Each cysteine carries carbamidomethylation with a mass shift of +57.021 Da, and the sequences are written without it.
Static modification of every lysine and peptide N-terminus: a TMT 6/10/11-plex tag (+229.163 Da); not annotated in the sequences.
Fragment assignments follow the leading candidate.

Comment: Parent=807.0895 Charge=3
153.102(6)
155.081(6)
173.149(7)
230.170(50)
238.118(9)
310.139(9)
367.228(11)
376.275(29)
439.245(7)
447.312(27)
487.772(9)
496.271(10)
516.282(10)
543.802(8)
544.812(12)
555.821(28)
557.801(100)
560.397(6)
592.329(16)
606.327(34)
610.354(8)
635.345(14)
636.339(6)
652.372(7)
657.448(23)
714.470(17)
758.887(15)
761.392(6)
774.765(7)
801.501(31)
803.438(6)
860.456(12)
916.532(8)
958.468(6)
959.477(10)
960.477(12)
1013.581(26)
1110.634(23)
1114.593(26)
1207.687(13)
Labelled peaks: y1 = 376.275, y2 = 447.312, y3 = 560.397, y4 = 657.448, y5 = 714.470, y6 = 801.501, y7 = 916.532, y8 = 1013.581, y9 = 1110.634, y9++ = 555.821, y10 = 1207.687, b1 = 367.228, b2 = 496.271, b3 = 652.372, b6++ = 439.245, b7++ = 487.772, b8++ = 516.282, b3-NH3 = 635.345, b5-NH3 = 803.438, b6-NH3 = 860.456, b9-H3PO4 = 1114.593, b9-H3PO4++ = 557.801, b10-H3PO4++ = 606.327, internal GP = 155.081, internal PPD = 310.139, intact tag = 230.170
Match: HERPAGPGT[Phospho]PPPDSGPLAK
Certainty: 99%
Theoretical neutral mass: 2418.2463 Da | Precursor mass error: +0.2 ppm | Bond coverage: 16 of 18 | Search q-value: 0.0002 | Organism: Homo sapiens | Precursor neutral mass: 2418.247 Da | Residues whose order the peaks leave open: P4-G6

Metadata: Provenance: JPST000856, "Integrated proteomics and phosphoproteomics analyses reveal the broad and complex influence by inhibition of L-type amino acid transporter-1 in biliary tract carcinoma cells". Species: Homo sapiens. The sample: strain: HuCCT1; material: biliary tract cancer cells; extract: IMAC phosphopeptide enrichment. The protease used was trypsin. The instrument used was Q Exactive.